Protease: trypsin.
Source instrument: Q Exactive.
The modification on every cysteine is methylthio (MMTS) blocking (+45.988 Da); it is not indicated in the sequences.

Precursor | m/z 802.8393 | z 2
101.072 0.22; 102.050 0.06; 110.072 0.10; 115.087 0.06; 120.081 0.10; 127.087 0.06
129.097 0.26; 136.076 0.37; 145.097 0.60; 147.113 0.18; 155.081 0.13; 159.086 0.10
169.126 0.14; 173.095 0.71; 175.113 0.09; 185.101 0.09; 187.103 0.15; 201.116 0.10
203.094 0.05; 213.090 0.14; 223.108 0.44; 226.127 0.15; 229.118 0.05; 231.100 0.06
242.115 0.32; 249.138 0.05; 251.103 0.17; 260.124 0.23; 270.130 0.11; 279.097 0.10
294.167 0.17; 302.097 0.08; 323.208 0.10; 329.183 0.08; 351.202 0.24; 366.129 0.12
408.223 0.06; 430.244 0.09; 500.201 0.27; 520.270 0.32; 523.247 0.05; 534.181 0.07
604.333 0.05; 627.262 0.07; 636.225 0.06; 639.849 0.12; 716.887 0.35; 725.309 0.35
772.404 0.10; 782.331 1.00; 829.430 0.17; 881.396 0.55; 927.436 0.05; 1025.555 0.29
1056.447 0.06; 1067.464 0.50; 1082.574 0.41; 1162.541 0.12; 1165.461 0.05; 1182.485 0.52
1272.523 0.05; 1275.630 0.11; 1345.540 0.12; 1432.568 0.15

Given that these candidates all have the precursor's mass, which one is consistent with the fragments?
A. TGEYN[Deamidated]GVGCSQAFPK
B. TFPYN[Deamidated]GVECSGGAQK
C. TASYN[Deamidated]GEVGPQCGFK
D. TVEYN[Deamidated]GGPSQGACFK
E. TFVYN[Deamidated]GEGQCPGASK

C
The matched b and y ions number 1 for A, 1 for B, 12 for C, 1 for D and 1 for E.

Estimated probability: 0.99
Matched peaks:
- 101.072: Imm-Q
- 120.081: Imm-F
- 136.076: Imm-Y
- 145.097: a2
- 147.113: y1
- 155.081: b2-H2O
- 173.095: b2
- 223.108: SY-CO internal
- 229.118: EV internal
- 242.115: b3-H2O
- 251.103: SY internal
- 260.124: b3
- 279.097: YN[Deamidated] internal
- 302.097: N[Deamidated]GE internal
- 351.202: y3
- 366.129: SYN[Deamidated] internal
- 500.201: y4
- 725.309: y6
- 782.331: y7
- 881.396: y8
- 1067.464: y10
- 1165.461: y11-NH3
- 1182.485: y11
- 1345.540: y12
- 1432.568: y13